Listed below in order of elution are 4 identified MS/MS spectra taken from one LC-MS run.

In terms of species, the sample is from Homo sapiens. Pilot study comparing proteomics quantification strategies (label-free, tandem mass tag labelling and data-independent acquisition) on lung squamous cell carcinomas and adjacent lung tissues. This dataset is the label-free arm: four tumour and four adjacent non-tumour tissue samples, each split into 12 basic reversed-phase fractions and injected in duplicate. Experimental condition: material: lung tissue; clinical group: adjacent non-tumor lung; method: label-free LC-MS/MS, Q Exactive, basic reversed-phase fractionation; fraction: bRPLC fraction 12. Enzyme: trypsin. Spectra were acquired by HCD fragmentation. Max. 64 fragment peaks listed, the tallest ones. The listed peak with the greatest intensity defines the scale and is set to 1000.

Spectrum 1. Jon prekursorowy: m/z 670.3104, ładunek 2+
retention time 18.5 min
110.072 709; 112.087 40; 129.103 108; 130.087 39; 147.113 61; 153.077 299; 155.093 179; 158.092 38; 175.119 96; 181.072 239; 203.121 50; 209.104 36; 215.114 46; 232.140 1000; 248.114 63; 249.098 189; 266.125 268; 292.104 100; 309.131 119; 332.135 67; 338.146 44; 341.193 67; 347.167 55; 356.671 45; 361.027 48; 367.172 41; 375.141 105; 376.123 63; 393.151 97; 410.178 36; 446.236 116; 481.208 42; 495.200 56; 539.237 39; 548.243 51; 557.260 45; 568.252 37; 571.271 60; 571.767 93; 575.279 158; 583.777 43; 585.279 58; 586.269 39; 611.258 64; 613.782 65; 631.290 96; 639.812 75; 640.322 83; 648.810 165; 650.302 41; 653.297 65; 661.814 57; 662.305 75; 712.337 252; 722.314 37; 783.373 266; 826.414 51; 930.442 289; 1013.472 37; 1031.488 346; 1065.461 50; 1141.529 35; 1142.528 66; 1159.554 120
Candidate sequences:
1) (+43.01)-HQTFAHEVDGR, very high, 99%
Error: -0.2 ppm; Explained intensity: 66%; Protein: Spectrin alpha chain, erythrocytic 1 (SPTA1, P02549); Residues: 1541-1551
Peak labels: y(2) at 232.140 | immonium H at 110.072 | y(9) at 1031.488 | a(1) at 153.077 | y(8) at 930.442 | y(7) at 783.373 | y(6) at 712.337 | b(1) at 181.072 | y(5) at 575.279 | y(10) at 1159.554 | b(2) at 309.131 | y(4) at 446.236 | b(2)-NH3 at 292.104 | b(3)-NH3 at 393.151 | y(1) at 175.119 | y(10)-NH3 2+ at 571.767 | y(10)-NH3 at 1142.528 | b(5)-NH3 at 611.258 | y(10)-H2O 2+ at 571.271 | y(3) at 347.167 | y(2)-NH3 at 215.114 | y(6) 2+ at 356.671 | internal AHE at 338.146 | internal HEVD at 481.208 | immonium R-NH3 at 112.087 | b(4)-H2O at 539.237 | y(1)-NH3 at 158.092 | y(9)-H2O at 1013.472 | internal AH at 209.104 | b(3) at 410.178 | y(10)-H2O at 1141.529

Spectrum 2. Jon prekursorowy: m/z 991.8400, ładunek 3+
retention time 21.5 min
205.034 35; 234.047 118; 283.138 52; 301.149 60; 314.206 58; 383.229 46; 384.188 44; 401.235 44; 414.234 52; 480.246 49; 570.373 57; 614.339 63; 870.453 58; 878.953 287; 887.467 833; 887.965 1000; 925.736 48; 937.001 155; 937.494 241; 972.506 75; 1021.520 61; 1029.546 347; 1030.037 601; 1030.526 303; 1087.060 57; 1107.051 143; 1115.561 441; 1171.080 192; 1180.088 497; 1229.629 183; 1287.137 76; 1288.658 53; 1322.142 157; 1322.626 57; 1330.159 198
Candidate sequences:
1) SLLSNVEGDNAVPMQHNNRPTQPLKGR isolated at M+1, high, 85%
2) SLLSN(+0.98)VEGDNAVPMQHNNRPTQPLKGR, very low, 5%
Explained intensity: 72%; Protein: Carbonic anhydrase 1 (CA1, P00915); Residues: 229-255
Peak labels, assuming the first: y(15) 2+ M+1 at 887.965 | y(15) 2+ at 887.467 | y(21) 2+ at 1180.088 | y(20) 2+ at 1115.561 | y(18) 2+ at 1029.546 | y(15)-NH3 2+ at 878.953 | y(24) 2+ at 1330.159 | y(21)-H2O 2+ at 1171.080 | y(22) 2+ at 1229.629 | y(16) 2+ at 937.001 | y(20)-NH3 2+ at 1107.051 | y(17) 2+ at 972.506 | b(6) at 614.339 | internal SNV at 301.149 | b(3) at 314.206 | y(19) 2+ at 1087.060 | y(5) at 570.373 | internal LSNV at 414.234 | internal SNV-H2O at 283.138 | b(4)-H2O at 383.229 | b(4) at 401.235

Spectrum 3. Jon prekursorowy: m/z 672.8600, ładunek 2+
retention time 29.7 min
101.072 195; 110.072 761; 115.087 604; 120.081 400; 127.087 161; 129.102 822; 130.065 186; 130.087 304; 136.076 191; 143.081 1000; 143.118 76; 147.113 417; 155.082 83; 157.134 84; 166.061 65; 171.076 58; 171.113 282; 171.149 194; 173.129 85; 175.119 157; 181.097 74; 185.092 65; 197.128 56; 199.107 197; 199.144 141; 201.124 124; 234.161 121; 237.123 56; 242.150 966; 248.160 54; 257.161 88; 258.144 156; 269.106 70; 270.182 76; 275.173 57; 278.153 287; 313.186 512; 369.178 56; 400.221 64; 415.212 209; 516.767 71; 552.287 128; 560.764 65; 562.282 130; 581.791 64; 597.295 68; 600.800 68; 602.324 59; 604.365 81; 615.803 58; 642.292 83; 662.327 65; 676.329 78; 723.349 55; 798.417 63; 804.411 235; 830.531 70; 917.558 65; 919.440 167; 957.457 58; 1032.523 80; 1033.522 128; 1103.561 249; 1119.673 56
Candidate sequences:
1) (+43.01)-VVALDKNFHMK, very high, 99%
Error: +2.6 ppm; Explained intensity: 67%; Protein: Zyxin (ZYX, Q15942); Residues: 523-533
Peak labels: b(1) at 143.081 | b(2) at 242.150 | y(1)-H2O at 129.102 | immonium H at 110.072 | a(1) at 115.087 | b(3) at 313.186 | y(1) at 147.113 | immonium F at 120.081 | y(1)-NH3 at 130.087 | y(2) at 278.153 | internal VA at 171.113 | y(9) at 1103.561 | y(6) at 804.411 | y(3) at 415.212 | y(7) at 919.440 | y(4) at 562.282 | y(9) 2+ at 552.287 | y(8) at 1032.523 | y(5) at 676.329 | internal VA-CO at 143.118 | y(8) 2+ at 516.767 | internal HM at 269.106

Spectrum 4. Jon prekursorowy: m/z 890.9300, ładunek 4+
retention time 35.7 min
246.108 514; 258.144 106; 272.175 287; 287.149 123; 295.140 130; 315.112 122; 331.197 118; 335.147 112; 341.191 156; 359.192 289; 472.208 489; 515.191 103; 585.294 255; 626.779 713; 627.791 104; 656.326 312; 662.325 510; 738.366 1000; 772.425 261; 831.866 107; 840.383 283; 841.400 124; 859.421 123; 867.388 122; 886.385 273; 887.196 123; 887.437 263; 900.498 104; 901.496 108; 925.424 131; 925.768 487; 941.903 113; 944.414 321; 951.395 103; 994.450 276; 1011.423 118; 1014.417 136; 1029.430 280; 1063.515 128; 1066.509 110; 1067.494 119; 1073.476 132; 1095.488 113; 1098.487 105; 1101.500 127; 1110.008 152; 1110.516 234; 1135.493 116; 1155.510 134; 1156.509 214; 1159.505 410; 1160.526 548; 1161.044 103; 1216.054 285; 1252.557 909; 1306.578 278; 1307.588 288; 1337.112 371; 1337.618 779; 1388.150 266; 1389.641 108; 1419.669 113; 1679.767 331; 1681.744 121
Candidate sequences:
1) SSALQWLTPEQTSGKEHPYLFSQC(+57.02)QAIHC(+57.02)R isolated at M+1, high, 90%
Explained intensity: 35%; Protein: Leukotriene A-4 hydrolase (LTA4H, P09960); Residues: 113-142
Peak labels: y(22) 2+ M+1 at 1337.618 | b(3) at 246.108 | y(3) at 472.208 | y(9) at 1159.505 | y(22) 2+ at 1337.112 | y(13) at 1679.767 | y(7) at 944.414 | y(5) at 656.326 | b(4) at 359.192 | y(10) M+1 at 1307.588 | y(13) 2+ at 840.383 | y(10) at 1306.578 | y(4) at 585.294 | y(23) 3+ at 925.424 | a(4) at 331.197 | y(11) at 1419.669 | y(2) at 335.147 | y(13)-NH3 2+ at 831.866